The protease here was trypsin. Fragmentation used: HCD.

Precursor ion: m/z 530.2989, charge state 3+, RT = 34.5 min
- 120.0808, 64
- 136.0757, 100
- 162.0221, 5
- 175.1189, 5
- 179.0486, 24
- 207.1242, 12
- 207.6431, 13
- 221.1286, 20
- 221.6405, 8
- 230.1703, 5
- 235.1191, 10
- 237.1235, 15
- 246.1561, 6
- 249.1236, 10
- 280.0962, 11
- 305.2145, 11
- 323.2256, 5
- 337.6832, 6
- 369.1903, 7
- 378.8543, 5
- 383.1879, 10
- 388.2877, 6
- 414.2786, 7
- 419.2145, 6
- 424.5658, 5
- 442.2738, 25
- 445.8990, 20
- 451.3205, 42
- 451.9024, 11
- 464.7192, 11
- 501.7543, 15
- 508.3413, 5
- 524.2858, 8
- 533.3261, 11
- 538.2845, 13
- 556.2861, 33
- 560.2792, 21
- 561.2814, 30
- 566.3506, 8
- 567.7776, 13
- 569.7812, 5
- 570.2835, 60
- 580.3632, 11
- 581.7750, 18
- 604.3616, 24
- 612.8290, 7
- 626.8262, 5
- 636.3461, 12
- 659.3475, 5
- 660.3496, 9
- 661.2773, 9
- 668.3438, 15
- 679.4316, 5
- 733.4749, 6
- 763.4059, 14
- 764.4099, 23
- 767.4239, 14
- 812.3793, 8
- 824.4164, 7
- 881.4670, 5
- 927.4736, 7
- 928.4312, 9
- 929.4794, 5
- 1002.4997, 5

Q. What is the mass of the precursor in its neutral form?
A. Take the m/z, subtract 1.00728, multiply what remains by 3, and you get 1587.875 Da.

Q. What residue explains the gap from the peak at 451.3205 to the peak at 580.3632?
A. That is a gap of 129.0427, so it matches glutamate (E) (residue mass 129.0426).

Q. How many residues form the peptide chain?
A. It contains 8 residues.

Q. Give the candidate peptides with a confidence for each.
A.
1) [TMTpro]-LDAYNQEK[TMTpro] 0.98

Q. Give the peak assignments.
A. 451.32 y1, 580.36 y2, 533.33 b2, 604.36 b3, 767.42 b4, 881.47 b5, 136.08 immonium Y, 305.21 intact tag

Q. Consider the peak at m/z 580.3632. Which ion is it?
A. The signal at m/z 580.3632 is annotated y2: the last 2 residues (EK), charge 1+.